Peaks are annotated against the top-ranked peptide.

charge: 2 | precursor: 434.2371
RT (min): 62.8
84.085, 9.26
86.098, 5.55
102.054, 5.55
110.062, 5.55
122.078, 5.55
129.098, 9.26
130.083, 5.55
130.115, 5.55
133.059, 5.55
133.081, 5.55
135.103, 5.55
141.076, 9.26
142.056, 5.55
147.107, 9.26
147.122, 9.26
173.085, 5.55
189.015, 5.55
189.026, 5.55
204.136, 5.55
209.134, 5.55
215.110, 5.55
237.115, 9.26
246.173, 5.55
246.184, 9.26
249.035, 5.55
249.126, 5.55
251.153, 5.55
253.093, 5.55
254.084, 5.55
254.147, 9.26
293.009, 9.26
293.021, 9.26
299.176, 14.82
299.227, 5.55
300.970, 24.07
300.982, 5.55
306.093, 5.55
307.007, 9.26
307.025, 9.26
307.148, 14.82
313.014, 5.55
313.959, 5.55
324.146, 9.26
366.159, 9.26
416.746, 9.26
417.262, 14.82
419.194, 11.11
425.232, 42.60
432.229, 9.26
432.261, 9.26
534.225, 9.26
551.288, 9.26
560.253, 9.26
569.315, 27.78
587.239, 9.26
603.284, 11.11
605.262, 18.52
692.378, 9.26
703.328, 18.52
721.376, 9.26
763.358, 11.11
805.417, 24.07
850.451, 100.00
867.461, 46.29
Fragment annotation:
m/z 246.18: y2
m/z 432.26: y4
m/z 569.32: y5
m/z 299.18: b2
m/z 721.38: b6
m/z 425.23: precursor-H2O(2+)
m/z 84.09: immonium K-NH3
m/z 86.10: immonium L/I
ID: (cam)-QLHDAVK
Conf.: 0.70
Observed mass: 866.460 Da

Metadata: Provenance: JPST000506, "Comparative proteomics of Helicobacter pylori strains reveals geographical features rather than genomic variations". Sample details: organism: Helicobacter pylori. Protease: trypsin.